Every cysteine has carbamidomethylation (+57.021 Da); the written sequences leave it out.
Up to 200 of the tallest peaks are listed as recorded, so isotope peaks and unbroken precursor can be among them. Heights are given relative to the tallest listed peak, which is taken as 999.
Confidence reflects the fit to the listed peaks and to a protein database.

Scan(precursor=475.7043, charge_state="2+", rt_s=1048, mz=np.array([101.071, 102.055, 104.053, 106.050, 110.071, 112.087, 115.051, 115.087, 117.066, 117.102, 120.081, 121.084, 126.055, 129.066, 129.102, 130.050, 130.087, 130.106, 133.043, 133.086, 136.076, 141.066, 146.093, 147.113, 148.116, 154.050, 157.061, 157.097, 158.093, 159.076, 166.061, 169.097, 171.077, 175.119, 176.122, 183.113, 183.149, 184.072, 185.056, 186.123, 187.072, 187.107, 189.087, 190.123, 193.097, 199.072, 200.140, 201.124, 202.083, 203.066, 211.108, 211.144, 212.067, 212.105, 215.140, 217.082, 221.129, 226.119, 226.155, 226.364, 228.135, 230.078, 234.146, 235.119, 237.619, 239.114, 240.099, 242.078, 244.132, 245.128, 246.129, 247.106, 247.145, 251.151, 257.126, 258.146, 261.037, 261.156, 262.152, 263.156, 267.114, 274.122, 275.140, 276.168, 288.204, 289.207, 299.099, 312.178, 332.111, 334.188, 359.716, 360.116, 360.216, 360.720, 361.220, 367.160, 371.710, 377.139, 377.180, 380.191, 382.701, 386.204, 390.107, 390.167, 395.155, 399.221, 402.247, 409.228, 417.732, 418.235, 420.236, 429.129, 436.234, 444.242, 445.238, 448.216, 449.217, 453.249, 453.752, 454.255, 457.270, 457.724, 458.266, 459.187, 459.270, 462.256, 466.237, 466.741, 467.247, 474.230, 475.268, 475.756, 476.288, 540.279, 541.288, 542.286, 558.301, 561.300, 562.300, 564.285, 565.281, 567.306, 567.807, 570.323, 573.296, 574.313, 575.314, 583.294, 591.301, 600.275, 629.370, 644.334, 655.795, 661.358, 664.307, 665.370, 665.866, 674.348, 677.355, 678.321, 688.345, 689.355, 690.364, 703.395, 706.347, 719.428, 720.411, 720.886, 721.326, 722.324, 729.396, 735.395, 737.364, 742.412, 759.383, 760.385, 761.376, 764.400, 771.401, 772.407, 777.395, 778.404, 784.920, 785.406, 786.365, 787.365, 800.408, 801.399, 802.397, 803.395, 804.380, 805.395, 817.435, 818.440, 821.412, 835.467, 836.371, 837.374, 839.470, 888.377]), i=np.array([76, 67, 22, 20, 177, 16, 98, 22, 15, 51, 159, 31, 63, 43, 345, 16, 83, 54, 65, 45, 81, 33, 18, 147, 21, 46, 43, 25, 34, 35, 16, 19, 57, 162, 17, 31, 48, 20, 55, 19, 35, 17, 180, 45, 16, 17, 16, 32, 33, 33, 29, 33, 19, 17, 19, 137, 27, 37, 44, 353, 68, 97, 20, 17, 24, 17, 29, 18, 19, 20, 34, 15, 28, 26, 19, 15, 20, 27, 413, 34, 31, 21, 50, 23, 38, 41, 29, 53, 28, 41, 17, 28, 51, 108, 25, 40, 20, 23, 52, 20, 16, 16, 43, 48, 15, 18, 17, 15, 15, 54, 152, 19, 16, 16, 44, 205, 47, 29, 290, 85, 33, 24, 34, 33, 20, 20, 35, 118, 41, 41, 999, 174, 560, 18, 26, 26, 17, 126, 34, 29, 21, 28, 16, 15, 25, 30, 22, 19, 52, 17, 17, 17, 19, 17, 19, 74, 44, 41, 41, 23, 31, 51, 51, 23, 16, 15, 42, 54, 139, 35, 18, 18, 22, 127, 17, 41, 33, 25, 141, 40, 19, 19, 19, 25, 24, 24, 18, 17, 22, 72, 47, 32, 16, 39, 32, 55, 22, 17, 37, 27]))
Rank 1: NN[Deamidated]CLADSR, 0.75; or N[Deamidated]NCLADSR, 0.25
Peak identities, taking the likeliest candidate:
262.152 y2
448.216 y4
175.119 y1
721.326 y6
561.300 y5
230.078 b2
133.043 immonium C(cam)
377.180 y3
449.217 y4 isotope
390.107 b3
722.324 y6 isotope
158.093 y1-NH3
562.300 y5 isotope
263.156 y2 isotope
202.083 a2
245.128 y2-NH3
212.067 b2-H2O
176.122 y1 isotope
112.087 immonium R-NH3

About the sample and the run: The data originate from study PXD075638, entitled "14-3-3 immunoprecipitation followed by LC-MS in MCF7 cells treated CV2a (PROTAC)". The sample material stems from Homo sapiens. Experimental condition: strain: MCF7; material: cells; extract: pan-14-3-3 immunoprecipitation. Digestion enzyme: trypsin. Precursors were fragmented using HCD; instrument: Orbitrap Exploris 480.